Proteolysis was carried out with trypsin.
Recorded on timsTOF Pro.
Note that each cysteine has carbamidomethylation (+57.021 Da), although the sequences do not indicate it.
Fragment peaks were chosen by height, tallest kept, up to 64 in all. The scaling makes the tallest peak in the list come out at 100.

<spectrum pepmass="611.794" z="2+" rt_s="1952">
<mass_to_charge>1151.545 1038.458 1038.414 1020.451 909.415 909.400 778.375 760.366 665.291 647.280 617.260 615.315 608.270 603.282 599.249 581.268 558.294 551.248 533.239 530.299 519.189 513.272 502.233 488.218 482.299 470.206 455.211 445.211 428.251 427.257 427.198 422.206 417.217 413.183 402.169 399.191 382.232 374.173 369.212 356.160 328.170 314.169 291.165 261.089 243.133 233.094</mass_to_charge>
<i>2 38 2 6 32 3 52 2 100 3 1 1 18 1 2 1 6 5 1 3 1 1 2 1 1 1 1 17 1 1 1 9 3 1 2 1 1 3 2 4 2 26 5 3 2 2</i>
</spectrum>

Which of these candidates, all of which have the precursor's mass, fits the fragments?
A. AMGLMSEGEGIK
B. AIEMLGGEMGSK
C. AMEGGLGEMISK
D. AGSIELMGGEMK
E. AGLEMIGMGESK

B = AIEMLGGEMGSK.

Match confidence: secure
Explained peaks:
  665.291 y7
  778.375 y8
  1038.458 y10
  909.415 y9
  314.169 b3
  608.270 y6
  445.211 b4
  422.206 y4
  1020.451 y10-18
  558.294 b5
  551.248 y5
  291.165 y3
  356.160 int IEM-18
  530.299 a5
  261.089 int EM
  417.217 a4
  374.173 int IEM
  647.280 y7-18
  233.094 int EM-28
  1151.545 y11
  243.133 int IE
  760.366 y8-18
  427.198 b4-18
  615.315 b6
  455.211 y9^2+
  603.282 parent-17^2+
  533.239 y5-18